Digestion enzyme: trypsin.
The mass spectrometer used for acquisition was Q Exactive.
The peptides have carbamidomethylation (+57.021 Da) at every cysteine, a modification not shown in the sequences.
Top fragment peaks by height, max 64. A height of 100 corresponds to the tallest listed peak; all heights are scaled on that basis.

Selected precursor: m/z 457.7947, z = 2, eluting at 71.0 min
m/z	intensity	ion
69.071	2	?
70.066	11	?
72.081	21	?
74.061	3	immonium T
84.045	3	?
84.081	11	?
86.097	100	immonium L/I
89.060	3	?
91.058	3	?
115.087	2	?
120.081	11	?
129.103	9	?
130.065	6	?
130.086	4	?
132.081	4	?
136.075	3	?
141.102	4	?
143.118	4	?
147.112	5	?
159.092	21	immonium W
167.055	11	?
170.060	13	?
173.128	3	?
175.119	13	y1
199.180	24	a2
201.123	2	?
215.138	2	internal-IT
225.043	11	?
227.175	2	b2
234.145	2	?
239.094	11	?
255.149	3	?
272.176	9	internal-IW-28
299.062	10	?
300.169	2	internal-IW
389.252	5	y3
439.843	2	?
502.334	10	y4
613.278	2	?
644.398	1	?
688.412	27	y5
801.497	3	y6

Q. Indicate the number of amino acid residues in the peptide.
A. It has 7 residues.

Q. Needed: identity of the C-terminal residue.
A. R, arginine.

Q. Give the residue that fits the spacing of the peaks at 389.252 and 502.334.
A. The difference is 113.082, which corresponds to leucine or isoleucine (L/I), residue mass 113.084.

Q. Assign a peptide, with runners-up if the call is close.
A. IIWITLR
Estimated probability: 99%
Alternative assignments: none close

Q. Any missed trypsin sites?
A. None present.